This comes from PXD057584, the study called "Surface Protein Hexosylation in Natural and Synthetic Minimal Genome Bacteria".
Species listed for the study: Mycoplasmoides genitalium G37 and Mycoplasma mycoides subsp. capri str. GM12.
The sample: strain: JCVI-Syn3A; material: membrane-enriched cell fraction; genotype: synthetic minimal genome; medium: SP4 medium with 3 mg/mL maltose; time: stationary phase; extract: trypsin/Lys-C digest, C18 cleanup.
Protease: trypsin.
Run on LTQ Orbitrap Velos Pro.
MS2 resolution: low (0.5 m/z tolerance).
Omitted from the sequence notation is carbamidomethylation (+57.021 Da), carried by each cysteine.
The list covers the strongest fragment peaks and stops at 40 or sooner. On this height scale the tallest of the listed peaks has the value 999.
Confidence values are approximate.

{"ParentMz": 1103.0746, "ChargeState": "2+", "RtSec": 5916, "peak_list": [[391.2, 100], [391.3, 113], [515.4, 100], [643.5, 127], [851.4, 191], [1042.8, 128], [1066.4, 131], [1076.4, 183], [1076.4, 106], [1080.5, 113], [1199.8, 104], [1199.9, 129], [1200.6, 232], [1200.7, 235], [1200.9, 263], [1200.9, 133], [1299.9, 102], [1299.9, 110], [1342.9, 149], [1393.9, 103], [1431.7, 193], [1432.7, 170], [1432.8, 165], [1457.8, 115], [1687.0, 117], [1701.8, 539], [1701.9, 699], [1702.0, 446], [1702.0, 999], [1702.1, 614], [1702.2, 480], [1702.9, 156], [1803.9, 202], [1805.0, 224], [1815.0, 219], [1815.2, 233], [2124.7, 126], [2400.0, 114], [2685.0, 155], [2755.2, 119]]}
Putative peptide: LYNIPFDNADTNALQINLR (prob. 90%)
Molecular formula: C98H153N27O31
Share of listed intensity explained: 33%
Bond coverage: 8 of 18
Observed mass: 2204.135 Da
Peak labels: 391.3 [b3+] | 515.4 [y4+] | 643.5 [y5+] | 851.4 [y15++] | 1042.8 [y9+] | 1342.9 [y12+] | 1431.7 [b13-H2O+] | 1432.7 [b13-H2O+ 13C] | 1457.8 [y13+] | 1702.0 [y15+] | 1803.9 [b16+] | 1805.0 [b16+ 13C] | 1815.2 [y16+]